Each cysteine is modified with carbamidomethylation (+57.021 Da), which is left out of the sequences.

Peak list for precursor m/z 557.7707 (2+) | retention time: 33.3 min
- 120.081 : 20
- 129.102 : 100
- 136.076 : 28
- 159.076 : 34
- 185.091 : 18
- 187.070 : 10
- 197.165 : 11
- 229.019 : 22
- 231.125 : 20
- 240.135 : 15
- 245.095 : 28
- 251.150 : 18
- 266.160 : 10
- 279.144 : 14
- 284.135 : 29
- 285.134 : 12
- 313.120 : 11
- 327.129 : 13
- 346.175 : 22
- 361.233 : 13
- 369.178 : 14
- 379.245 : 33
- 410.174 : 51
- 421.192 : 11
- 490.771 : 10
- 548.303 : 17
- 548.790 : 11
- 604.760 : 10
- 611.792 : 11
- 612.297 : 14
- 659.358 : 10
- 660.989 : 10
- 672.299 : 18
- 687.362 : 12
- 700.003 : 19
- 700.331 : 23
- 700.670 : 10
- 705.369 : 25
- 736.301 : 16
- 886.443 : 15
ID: KHLPNDPM[Oxidation]F, 99%
Chemical formula: C50H75N13O14S; Calculated monoisotopic mass: 1113.5277 Da; Error: -0.8 ppm; Matched intensity: 31%; Protein match: Citrate synthase, mitochondrial (CS, O75390); Neutral mass: 1113.527 Da; Order not fixed by the main ion series: K1-H2, P4-D6, M8-F9
Assigned peaks:
Imm-F 120.081
b2 266.160
y2 313.120
internal PND 327.129
y3-64 346.175
b3-18 361.233
b3 379.245
y3 410.174
y6-64 672.299
b6-18 687.362
b6 705.369
y6 736.301

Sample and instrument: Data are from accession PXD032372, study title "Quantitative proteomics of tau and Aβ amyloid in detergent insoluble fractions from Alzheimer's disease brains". Taxonomy: Homo sapiens. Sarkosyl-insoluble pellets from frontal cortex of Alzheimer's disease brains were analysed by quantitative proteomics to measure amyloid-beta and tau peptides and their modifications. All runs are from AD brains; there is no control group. Sample details: material: frontal cortex; clinical group: Alzheimer's disease. Enzymatic digestion was performed using Lys-N. Precursors were fragmented using HCD; instrument: Orbitrap Eclipse.